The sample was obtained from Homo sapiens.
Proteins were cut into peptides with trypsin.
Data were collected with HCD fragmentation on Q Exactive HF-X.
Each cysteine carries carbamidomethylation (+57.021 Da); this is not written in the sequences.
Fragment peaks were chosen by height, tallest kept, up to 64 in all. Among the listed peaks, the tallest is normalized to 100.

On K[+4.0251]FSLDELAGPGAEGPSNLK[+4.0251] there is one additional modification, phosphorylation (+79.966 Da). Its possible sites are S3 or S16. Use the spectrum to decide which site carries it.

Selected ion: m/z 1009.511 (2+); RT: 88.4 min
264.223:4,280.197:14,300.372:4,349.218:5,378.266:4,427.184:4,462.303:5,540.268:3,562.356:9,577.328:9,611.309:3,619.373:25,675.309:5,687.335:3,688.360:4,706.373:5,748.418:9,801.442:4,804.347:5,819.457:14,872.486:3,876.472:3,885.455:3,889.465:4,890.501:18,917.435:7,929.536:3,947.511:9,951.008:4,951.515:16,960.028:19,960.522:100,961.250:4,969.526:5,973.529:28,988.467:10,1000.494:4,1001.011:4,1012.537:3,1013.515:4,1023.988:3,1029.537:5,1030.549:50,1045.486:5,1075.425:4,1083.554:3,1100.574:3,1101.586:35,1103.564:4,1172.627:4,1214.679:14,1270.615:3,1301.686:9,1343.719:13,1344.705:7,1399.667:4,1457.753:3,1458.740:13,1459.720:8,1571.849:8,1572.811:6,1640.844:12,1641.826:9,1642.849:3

When tested against y6+ at 619.373, y10+ at 973.529 and y11+ at 1030.549, the placement at S3 holds and the placement at S16 does not. The modified residue is S3: K[+4.0251]FS[+79.9663]LDELAGPGAEGPSNLK[+4.0251].

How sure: secure
Assigned peaks: [(264.223, "y2+"), (378.266, "y3+"), (562.356, "y5+"), (619.373, "y6+"), (748.418, "y7+"), (819.457, "y8+"), (876.472, "y9+"), (973.529, "y10+"), (1030.549, "y11+"), (1101.586, "y12+"), (1214.679, "y13+"), (1343.719, "y14+"), (1458.740, "y15+"), (1571.849, "y16+"), (280.197, "b2+"), (675.309, "b5+"), (804.347, "b6+"), (917.435, "b7+"), (988.467, "b8+"), (1045.486, "b9+"), (1270.615, "b12+"), (1399.667, "b13+"), (801.442, "y8-H2O+"), (1012.537, "y11-H2O+"), (1013.515, "y11-NH3+"), (1640.844, "y17-H3PO4+"), (349.218, "b3-H3PO4+"), (462.303, "b4-H3PO4+"), (577.328, "b5-H3PO4+"), (706.373, "b6-H3PO4+"), (890.501, "b8-H3PO4+"), (947.511, "b9-H3PO4+"), (1172.627, "b12-H3PO4+"), (1301.686, "b13-H3PO4+"), (885.455, "b18-H3PO4++"), (960.522, "p-H3PO4++"), (1000.494, "p-H2O++"), (1001.011, "p-NH3++")]